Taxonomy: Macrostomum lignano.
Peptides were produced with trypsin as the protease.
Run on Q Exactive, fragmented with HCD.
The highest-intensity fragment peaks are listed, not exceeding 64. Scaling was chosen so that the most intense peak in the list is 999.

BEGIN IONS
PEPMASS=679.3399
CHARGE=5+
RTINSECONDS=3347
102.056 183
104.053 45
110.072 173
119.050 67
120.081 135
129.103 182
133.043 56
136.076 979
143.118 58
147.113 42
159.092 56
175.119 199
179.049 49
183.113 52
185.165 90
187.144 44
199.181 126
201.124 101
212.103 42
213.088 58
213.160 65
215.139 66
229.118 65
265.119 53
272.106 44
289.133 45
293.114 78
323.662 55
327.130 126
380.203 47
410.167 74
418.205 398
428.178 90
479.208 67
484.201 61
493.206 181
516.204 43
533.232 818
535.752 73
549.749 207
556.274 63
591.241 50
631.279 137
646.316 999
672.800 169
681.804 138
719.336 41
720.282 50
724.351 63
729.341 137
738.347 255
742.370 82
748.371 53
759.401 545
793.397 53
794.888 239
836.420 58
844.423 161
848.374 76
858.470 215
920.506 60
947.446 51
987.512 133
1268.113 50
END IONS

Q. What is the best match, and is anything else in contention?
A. C[+57.0215]KDDELSHLYTLIVKPDNTYEVLIDNER
Match confidence: 0.98

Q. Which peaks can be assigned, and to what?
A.
- y5, 646.316
- imm Y, 136.076
- y4, 533.232
- y6, 759.401
- y3, 418.205
- b12++, 738.347
- b13++, 794.888
- y7, 858.470
- b9++, 549.749
- y1, 175.119
- imm E, 102.056
- b8++, 493.206
- imm H, 110.072
- b11-H2O++, 672.800
- b14++, 844.423
- b11++, 681.804
- b12-H2O++, 729.341
- b10++, 631.279
- y8, 987.512
- internal PDN, 327.130
- internal LS, 201.124
- internal PDNT, 428.178
- internal IV-CO, 185.165
- y6-NH3, 742.370
- internal YE, 293.114
- internal TL, 215.139
- internal EV, 229.118
- internal IV, 213.160
- b8-H2O++, 484.201
- internal PD, 213.088
- a1, 133.043
- y5++, 323.662
- b19+++, 748.371
- internal YT, 265.119
- internal LS-H2O, 183.113
- b21++, 1268.113
- internal PDNTYE, 720.282
- internal PDNTY, 591.241
- y6++, 380.203
- b2, 289.133
- internal TL-CO, 187.144
- b2-NH3, 272.106
- y4-NH3, 516.204